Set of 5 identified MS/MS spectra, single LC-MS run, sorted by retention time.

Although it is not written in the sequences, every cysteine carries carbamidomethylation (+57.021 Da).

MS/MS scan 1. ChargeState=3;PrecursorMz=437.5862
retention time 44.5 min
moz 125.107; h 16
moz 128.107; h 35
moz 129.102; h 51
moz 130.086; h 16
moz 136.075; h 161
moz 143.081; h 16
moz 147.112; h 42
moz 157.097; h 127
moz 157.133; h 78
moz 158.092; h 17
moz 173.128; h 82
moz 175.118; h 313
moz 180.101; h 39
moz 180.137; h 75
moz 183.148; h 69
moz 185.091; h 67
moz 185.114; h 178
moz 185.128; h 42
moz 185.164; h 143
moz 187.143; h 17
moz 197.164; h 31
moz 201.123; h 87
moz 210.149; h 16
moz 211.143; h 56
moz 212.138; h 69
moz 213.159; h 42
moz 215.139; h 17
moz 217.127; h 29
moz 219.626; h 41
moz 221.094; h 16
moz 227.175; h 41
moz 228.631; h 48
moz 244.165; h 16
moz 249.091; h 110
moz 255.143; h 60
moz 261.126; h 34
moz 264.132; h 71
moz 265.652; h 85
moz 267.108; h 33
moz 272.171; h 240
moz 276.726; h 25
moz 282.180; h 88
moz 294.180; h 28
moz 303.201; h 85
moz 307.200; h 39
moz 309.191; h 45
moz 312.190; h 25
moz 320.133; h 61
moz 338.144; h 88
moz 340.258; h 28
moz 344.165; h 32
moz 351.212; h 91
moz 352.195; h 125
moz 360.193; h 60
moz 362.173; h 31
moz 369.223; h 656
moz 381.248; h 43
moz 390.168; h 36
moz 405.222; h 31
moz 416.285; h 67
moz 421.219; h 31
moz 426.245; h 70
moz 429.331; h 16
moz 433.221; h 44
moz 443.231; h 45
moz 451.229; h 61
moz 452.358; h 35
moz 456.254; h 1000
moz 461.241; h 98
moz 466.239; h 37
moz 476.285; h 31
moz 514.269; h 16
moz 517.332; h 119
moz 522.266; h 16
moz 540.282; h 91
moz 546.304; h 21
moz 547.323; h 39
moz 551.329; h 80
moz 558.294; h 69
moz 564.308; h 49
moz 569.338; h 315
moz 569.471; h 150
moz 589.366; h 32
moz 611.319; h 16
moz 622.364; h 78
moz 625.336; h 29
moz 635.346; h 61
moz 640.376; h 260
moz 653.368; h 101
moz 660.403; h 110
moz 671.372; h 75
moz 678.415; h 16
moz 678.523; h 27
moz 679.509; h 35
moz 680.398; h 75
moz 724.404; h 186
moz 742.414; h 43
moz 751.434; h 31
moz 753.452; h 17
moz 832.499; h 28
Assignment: VLM(+15.99)TPLALSPPR
Match confidence: very high, 99%
Modified residues: oxidation on M3; Source protein: Sex comb on midleg-like protein 4 (SCML4, Q8N228); Protein's organism: Homo sapiens
Interpreted peaks:
m/z 175.118: y_1
m/z 272.171: y_2
m/z 369.223: y_3
m/z 185.114: y_3(2+)
m/z 456.254: y_4
m/z 228.631: y_4(2+)
m/z 569.338: y_5
m/z 640.376: y_6
m/z 753.452: y_7
m/z 476.285: y_9(2+)
m/z 213.159: b_2
m/z 360.193: b_3
m/z 461.241: b_4
m/z 558.294: b_5
m/z 671.372: b_6
m/z 742.414: b_7
m/z 158.092: y_1-NH3
m/z 255.143: y_2-NH3
m/z 351.212: y_3-H2O
m/z 352.195: y_3-NH3
m/z 219.626: y_4-H2O(2+)
m/z 551.329: y_5-H2O
m/z 622.364: y_6-H2O
m/z 832.499: y_8-H2O
m/z 443.231: b_4-H2O
m/z 540.282: b_5-H2O
m/z 653.368: b_6-H2O
m/z 678.415: b_7-CH4SO
m/z 724.404: b_7-H2O
m/z 185.164: a_2
m/z 157.097: internal SP-CO
m/z 157.133: internal LA-CO
m/z 173.128: internal LS-CO
m/z 183.148: internal PL-CO
m/z 185.091: internal SP
m/z 185.128: internal LA
m/z 201.123: internal LS
m/z 211.143: internal PL
m/z 221.094: internal M(+15.99)T-CO
m/z 249.091: internal M(+15.99)T
m/z 261.126: internal LM(+15.99)
m/z 282.180: internal PLA
m/z 294.180: internal TPL-H2O
m/z 312.190: internal TPL
m/z 344.165: internal LM(+15.99)T-H2O
m/z 362.173: internal LM(+15.99)T

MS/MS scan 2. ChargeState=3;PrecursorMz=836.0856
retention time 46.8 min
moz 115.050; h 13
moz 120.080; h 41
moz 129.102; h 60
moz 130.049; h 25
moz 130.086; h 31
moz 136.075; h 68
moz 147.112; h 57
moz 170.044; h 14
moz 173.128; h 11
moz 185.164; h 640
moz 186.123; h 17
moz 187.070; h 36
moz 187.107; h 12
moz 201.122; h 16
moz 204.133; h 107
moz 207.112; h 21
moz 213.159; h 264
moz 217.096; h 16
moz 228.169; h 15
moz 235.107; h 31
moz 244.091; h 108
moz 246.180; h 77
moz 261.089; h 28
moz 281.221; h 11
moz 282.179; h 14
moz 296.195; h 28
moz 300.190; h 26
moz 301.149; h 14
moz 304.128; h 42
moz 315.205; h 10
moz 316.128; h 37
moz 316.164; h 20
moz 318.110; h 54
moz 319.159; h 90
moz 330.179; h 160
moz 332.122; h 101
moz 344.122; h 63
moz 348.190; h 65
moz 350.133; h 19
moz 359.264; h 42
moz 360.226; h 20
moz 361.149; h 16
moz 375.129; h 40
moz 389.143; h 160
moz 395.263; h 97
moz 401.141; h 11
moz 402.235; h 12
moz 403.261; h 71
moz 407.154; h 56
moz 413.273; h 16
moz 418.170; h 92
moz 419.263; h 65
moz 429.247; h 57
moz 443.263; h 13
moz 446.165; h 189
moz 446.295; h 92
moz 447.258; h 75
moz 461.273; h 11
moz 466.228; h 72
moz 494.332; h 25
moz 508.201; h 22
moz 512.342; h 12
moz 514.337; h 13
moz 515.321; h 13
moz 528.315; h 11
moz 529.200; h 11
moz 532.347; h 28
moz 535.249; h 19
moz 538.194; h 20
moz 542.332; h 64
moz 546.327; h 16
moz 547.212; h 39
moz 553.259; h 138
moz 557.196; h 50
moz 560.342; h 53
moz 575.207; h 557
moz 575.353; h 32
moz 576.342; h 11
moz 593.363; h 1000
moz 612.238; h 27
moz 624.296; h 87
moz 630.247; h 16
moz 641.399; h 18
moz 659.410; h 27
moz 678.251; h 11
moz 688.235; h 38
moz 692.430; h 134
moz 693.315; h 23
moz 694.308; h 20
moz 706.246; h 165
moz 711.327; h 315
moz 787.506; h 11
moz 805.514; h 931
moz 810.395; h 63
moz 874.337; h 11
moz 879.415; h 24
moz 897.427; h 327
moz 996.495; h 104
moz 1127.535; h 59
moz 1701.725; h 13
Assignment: LVFSLVKQ(+0.98)GYGGEMVSVSASFDGK
Match confidence: very high, 98%
Modified residues: deamidation on Q8; Source protein: Sex comb on midleg-like protein 4 (SCML4, Q8N228); Protein's organism: Homo sapiens
Interpreted peaks:
m/z 147.112: y_1
m/z 204.133: y_2
m/z 319.159: y_3
m/z 466.228: y_4
m/z 553.259: y_5
m/z 624.296: y_6
m/z 711.327: y_7
m/z 810.395: y_8
m/z 897.427: y_9
m/z 996.495: y_10
m/z 1127.535: y_11
m/z 213.159: b_2
m/z 360.226: b_3
m/z 447.258: b_4
m/z 560.342: b_5
m/z 659.410: b_6
m/z 787.506: b_7
m/z 129.102: y_1-H2O
m/z 130.086: y_1-NH3
m/z 186.123: y_2-H2O
m/z 187.107: y_2-NH3
m/z 301.149: y_3-H2O
m/z 535.249: y_5-H2O
m/z 693.315: y_7-H2O
m/z 879.415: y_9-H2O
m/z 1701.725: y_17-H2O
m/z 429.247: b_4-H2O
m/z 542.332: b_5-H2O
m/z 641.399: b_6-H2O
m/z 185.164: a_2
m/z 419.263: a_4
m/z 532.347: a_5
m/z 244.091: internal GGE
m/z 282.179: internal SLV-H2O
m/z 300.190: internal SLV
m/z 318.110: internal GEM
m/z 330.179: internal FSL-H2O
m/z 348.190: internal FSL
m/z 350.133: internal Q(+0.98)GY
m/z 375.129: internal GGEM
m/z 407.154: internal Q(+0.98)GYG
m/z 120.080: immonium F
m/z 136.075: immonium Y

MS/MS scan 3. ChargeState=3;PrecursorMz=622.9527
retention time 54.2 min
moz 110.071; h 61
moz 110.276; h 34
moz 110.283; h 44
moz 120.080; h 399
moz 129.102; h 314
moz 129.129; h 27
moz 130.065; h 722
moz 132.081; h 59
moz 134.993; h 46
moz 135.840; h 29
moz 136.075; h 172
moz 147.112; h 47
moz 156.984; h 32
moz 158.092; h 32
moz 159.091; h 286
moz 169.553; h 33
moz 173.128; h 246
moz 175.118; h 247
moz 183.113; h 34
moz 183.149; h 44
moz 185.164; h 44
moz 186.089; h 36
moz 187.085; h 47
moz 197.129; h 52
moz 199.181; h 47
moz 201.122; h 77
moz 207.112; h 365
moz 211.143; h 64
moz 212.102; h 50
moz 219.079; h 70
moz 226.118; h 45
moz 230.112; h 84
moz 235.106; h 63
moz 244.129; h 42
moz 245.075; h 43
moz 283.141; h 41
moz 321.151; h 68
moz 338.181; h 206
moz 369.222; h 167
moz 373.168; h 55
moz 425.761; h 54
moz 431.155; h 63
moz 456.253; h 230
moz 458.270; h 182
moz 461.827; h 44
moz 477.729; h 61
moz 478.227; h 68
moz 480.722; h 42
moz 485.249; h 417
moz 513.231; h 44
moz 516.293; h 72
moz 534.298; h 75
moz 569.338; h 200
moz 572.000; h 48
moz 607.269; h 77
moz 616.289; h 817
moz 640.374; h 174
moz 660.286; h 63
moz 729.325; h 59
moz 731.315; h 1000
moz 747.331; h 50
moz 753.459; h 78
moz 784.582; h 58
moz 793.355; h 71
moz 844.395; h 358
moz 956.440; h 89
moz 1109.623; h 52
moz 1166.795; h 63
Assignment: SFKDEWTQLDMFYR via the M+1 peak
Match confidence: high, 90%
Modified residues: none; Source protein: L-aminoadipate-semialdehyde dehydrogenase-phosphopantetheinyl transferase (AASDHPPT, Q9NRN7); Protein's organism: Homo sapiens
Interpreted peaks:
m/z 175.118: y_1
m/z 338.181: y_2
m/z 485.249: y_3
m/z 616.289: y_4
m/z 731.315: y_5
m/z 844.395: y_6
m/z 235.106: b_2
m/z 478.227: b_4
m/z 607.269: b_5
m/z 793.355: b_6
m/z 158.092: y_1-NH3
m/z 321.151: y_2-NH3
m/z 477.729: y_7-H2O(2+)
m/z 207.112: a_2
m/z 212.102: internal TQ-H2O
m/z 230.112: internal TQ
m/z 244.129: internal KD
m/z 245.075: internal DE
m/z 373.168: internal KDE
m/z 431.155: internal DEW
m/z 120.080: immonium F
m/z 136.075: immonium Y
m/z 159.091: immonium W

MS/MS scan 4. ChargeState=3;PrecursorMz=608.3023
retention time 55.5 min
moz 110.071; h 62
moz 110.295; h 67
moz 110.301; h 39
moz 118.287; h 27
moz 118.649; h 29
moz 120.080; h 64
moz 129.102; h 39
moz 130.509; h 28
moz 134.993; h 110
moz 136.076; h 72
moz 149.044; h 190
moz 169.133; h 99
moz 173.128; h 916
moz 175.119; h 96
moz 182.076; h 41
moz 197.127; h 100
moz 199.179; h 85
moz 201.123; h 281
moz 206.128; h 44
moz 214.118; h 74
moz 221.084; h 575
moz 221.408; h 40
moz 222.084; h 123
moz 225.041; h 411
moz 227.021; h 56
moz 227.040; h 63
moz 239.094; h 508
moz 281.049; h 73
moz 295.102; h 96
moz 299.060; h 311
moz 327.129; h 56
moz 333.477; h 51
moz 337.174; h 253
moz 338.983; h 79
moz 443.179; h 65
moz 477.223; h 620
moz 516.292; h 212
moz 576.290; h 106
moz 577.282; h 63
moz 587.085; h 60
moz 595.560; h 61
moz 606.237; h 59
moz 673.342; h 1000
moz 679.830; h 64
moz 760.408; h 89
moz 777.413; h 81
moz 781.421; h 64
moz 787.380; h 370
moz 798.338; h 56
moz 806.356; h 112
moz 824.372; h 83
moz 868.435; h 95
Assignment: TVTTEEYLVNPVGMNR
Match confidence: high, 90%
Modified residues: none; Source protein: Sex comb on midleg-like protein 4 (SCML4, Q8N228); Protein's organism: Homo sapiens
Interpreted peaks:
m/z 175.119: y_1
m/z 477.223: y_4
m/z 576.290: y_5
m/z 673.342: y_6
m/z 337.174: y_6(2+)
m/z 787.380: y_7
m/z 201.123: b_2
m/z 824.372: b_7
m/z 806.356: b_7-H2O
m/z 173.128: a_2
m/z 169.133: internal PV-CO
m/z 197.127: internal PV
m/z 214.118: internal VN
m/z 136.076: immonium Y

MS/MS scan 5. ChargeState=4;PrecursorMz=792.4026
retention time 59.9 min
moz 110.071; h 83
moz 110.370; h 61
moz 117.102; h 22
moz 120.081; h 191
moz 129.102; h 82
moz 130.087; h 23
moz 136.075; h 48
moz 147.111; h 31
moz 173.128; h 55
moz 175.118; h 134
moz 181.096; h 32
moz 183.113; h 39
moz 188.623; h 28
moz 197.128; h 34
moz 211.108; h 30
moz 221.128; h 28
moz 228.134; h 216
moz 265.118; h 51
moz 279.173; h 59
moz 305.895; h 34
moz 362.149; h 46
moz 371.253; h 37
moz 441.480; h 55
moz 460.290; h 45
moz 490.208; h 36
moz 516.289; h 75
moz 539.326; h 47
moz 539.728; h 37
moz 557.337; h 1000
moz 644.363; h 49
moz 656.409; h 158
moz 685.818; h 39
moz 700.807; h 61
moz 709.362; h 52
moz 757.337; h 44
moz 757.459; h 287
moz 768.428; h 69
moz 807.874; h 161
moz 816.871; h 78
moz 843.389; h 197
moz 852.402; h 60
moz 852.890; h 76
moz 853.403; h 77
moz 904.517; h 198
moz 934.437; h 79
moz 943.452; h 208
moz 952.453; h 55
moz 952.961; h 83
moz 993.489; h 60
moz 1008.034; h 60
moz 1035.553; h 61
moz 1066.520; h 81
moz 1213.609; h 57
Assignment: EYISDDHDRSISITALSVQMFTVPTLAR via the M+1 peak
Match confidence: high, 90%
Modified residues: none; Source protein: E3 ubiquitin-protein ligase UBR1 (UBR1, Q8IWV7); Protein's organism: Homo sapiens
Interpreted peaks:
m/z 175.118: y_1
m/z 460.290: y_4
m/z 557.337: y_5
m/z 279.173: y_5(2+)
m/z 656.409: y_6
m/z 757.459: y_7
m/z 904.517: y_8
m/z 1035.553: y_9
m/z 816.871: b_14(2+)
m/z 852.402: b_15(2+)
m/z 952.453: b_17(2+)
m/z 539.326: y_5-H2O
m/z 700.807: b_12-H2O(2+)
m/z 757.337: b_13-H2O(2+)
m/z 807.874: b_14-H2O(2+)
m/z 843.389: b_15-H2O(2+)
m/z 943.452: b_17-H2O(2+)
m/z 993.489: b_18-NH3(2+)
m/z 265.118: a_2
m/z 197.128: internal VP
m/z 228.134: internal VQ
m/z 110.071: immonium H
m/z 120.081: immonium F
m/z 136.075: immonium Y
m/z 952.961: b_17(2+) 13C

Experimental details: The sample was taken from Homo sapiens. Cleaved with trypsin. Fragmentation was done with HCD.